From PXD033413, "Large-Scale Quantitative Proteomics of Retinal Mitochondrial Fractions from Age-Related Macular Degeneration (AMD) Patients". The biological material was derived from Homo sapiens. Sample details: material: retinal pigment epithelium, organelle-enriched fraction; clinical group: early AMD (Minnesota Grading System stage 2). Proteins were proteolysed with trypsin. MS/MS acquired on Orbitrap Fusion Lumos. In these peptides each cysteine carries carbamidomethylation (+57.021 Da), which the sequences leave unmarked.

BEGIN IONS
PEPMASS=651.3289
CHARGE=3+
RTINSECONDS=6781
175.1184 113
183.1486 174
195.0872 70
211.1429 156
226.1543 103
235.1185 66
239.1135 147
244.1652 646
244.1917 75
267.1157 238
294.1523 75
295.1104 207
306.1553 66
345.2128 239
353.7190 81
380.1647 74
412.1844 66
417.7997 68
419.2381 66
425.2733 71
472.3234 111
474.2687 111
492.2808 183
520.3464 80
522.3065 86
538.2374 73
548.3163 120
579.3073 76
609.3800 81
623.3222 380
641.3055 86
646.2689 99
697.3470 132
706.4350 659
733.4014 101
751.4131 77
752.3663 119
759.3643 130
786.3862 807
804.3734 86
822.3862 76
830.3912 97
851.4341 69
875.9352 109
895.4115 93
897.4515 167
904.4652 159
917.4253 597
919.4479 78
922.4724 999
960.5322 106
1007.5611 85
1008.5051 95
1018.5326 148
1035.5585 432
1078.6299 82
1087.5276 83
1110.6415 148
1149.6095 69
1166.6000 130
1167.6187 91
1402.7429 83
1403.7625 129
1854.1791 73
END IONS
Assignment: GLTLHGATNGLMYMFTPK (99%)
PTMs: none | Calculated monoisotopic mass: 1950.9696 Da | Mass error: -2.4 ppm | Bonds covered: 10 of 17 | From protein: Sodium- and chloride-dependent transporter XTRP3 (SLC6A20, Q9NP91) | Protein positions: 214-231 | Residues the ladder does not order: G1-H5, G6-T8, P17-K18
Peak annotations: y2 244.1652 | y3 345.2128 | y4 492.2808 | y5 623.3222 | y6 786.3862 | y7 917.4253 | y9 1087.5276 | b5 522.3065 | b8 751.4131 | b10 922.4724 | b11 1035.5585 | b12 1166.6000 | y2-H2O 226.1543 | y4-H2O 474.2687 | b8-H2O 733.4014 | b10-H2O 904.4652 | b11-NH3 1018.5326 | a11 1007.5611 | internal-HG 195.0872 | internal-MY-CO 267.1157 | internal-MY 295.1104 | internal-MFT 380.1647